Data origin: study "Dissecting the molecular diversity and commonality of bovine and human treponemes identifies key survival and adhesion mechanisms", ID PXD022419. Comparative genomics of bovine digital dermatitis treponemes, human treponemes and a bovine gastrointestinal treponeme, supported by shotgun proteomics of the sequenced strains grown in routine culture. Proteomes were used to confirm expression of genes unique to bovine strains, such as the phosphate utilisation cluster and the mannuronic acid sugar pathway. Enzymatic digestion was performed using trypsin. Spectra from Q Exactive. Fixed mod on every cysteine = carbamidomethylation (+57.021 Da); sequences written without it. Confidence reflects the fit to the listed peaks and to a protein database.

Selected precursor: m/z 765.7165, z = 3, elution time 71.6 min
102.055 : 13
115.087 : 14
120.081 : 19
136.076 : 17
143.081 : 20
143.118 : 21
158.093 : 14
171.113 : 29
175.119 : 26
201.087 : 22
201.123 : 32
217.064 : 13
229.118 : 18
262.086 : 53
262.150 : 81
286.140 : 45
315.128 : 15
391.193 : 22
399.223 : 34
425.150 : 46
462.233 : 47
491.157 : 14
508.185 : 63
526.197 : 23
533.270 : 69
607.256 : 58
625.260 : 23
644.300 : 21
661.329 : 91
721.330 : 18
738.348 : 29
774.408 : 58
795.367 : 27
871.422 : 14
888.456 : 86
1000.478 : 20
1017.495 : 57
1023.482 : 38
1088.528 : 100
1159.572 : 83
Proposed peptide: M[+15.9949]NYTVIGLDIAAENLQAAESR [99%]
PTMs: oxidation on M1
Calculated mass: 2294.1213 Da
Mass error: +2.8 ppm
Matched intensity: 97%
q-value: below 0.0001
From protein: Flagellin (flaB, A0A0B7GSK7)
Order not shown by the fragments: M1-N2, L8-D9
Matched peaks: y10 1088.528; y6 661.329; y8 888.456; y11 1159.572; y2 262.150; y5 533.270; b4-18 508.185; y7 774.408; b5-18 607.256; y9 1017.495; b2 262.086; y4 462.233; b3 425.150; internal GLD 286.140; b9 1023.482; internal IGLD 399.223; internal TV 201.123; b6 738.348; internal IG 171.113; b7 795.367; y1 175.119; b5 625.260; b4 526.197; internal AE 201.087; y3 391.193; internal IG-28 143.118; y6-17 644.300; internal AA 143.081; y9-17 1000.478; b6-17 721.330; internal LD 229.118; imm. Y 136.076; internal AEN 315.128; y8-17 871.422; internal AA-28 115.087; y1-17 158.093; imm. E 102.055